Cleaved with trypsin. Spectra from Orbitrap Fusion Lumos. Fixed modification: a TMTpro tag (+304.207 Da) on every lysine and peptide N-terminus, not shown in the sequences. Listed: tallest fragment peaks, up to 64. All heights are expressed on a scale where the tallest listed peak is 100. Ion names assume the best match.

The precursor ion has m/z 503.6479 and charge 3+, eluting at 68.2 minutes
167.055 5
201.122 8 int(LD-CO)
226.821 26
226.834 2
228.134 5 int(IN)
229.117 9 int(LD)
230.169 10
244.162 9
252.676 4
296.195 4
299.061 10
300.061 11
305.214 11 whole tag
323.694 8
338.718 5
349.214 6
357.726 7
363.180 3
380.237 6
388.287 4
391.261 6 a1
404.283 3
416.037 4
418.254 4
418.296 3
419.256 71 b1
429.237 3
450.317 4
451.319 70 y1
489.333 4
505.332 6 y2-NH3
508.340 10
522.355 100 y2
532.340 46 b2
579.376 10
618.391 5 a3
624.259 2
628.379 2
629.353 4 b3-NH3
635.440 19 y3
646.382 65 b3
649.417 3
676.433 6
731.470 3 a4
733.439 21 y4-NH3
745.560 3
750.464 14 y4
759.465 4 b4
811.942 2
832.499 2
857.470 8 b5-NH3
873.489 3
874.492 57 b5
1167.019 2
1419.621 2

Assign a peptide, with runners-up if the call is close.
NINLDIAK [0.99]

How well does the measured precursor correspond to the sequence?
That is an error of 0.0 ppm, since the calculated m/z is 503.6479.

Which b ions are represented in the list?
b1, b2, b3, b4 and b5.